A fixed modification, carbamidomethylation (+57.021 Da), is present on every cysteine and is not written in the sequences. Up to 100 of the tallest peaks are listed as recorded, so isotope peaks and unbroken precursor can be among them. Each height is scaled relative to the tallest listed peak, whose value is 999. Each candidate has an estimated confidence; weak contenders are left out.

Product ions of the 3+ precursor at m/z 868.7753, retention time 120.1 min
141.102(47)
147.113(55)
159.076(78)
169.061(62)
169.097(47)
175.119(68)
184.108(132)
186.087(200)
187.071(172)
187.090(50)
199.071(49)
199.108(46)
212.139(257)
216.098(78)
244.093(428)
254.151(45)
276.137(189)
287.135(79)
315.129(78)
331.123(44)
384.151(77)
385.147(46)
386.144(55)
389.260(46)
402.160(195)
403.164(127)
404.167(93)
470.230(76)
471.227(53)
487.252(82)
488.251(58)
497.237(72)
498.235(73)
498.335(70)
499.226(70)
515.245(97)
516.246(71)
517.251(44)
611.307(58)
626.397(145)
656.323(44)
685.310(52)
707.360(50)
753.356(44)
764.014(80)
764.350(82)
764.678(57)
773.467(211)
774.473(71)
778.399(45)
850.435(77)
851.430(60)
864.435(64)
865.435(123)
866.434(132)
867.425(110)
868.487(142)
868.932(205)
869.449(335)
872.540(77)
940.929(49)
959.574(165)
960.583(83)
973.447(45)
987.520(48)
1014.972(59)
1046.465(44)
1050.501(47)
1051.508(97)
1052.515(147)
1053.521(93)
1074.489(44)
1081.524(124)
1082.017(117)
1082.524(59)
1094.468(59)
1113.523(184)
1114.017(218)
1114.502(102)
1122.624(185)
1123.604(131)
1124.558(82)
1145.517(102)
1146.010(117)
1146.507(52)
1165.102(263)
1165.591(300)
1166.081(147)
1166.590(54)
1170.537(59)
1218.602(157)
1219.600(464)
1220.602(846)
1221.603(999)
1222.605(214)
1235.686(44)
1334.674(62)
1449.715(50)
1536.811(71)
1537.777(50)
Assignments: y22 2+ = 1165.102, b2-CH4SO = 212.139, y7 = 773.467, b2 = 276.137, y10 = 1122.624, y9 = 959.574, y6 = 626.397, b10-NH3 = 1051.508, y9 isotope = 960.583, y8 = 872.540, y14 = 1536.811, y7 isotope = 774.473, y4 = 498.335, y1 = 175.119, b13 2+ = 685.310, b10-H2O = 1050.501
Plausible peptides:
  M(ox)KPSTVVGDHGDEIYSVFGAPILR | 90%
Chemical formula: C116H182N30O36S
Theoretical neutral mass: 2603.3054 Da
Explained intensity: 17%
Order not fixed by the main ion series: M1-K2, P3-H10, G11-E13, G19-A20, P21-L23

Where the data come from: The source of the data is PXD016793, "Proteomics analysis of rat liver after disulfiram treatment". Sample source (organism): Rattus norvegicus. The sample: strain: Sprague-Dawley; material: liver; treatment: none (standard diet alone); dose: 0 mg/kg body weight; medium: standard diet; time: 12 weeks. The digest was prepared with trypsin. Spectra were recorded on Q Exactive using HCD fragmentation.